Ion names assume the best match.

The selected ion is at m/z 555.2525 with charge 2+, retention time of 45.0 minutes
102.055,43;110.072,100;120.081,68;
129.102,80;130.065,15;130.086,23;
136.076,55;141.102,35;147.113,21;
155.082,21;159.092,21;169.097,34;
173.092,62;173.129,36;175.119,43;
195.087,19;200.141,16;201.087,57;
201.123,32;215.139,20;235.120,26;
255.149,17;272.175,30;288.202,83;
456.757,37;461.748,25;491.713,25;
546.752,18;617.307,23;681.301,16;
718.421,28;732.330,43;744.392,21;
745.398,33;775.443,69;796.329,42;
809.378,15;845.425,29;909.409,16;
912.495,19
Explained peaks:
175.12  y1 +R
288.20  y2 +I
681.30  y5 +MM(+15.99)D
796.33  y6 +D
909.41  y7 +I
201.09  b2 +AE
617.31  y5-CH4SO
732.33  y6-CH4SO
173.09  a2
102.06  imm(E)
Putative peptide: AEIDMM(+15.99)DIR (55%); alternatively AEIDM(+15.99)MDIR (40%)
These differ only in where the modification sits.

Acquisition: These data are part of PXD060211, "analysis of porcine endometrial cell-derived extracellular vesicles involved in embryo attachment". Sampled organism(s): Sus scrofa domesticus. Experimental condition: strain: primary endometrial cells; material: extracellular vesicles from cell culture medium; medium: DMEM without fetal bovine serum. Enzyme: trypsin. Instrument = Q Exactive.